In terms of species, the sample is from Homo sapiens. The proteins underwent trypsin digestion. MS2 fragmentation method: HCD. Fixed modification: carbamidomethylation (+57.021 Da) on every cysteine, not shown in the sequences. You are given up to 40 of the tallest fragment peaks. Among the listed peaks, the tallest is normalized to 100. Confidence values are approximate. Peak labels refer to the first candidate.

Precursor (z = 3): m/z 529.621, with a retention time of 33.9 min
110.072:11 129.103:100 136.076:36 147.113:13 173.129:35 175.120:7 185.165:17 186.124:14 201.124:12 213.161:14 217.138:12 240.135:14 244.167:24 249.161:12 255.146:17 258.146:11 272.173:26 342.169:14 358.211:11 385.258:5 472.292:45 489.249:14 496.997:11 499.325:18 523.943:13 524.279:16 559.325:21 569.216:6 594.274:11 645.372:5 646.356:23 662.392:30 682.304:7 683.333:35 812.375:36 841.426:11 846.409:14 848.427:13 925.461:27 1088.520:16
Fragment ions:
ion	m/z
y1-H2O	129.103
Y immonium	136.076
y7	812.375
y6	683.333
b6	662.392
y8	925.461
y2	244.167
b5	499.325
y9	1088.520
parent-NH3+++ isotope	524.279
internal-ASV-H2O	240.135
y4	489.249
y6++	342.169
y1	147.113
parent-NH3+++	523.943
y3	358.211
H immonium	110.072
internal-ASV	258.146
Leading candidate: KASVLYIEGHMNPK (confidence 99%)
Modifications: none
Theoretical neutral mass: 1585.8286 Da
Explained intensity: 57%
Bonds covered: 8 of 13
Protein: PWWP domain-containing DNA repair factor 3A (PWWP3A, Q2TAK8)
Position in protein: 438-451
Neutral mass: 1585.841 Da
Order taken from the database: K1-L5, G9-H10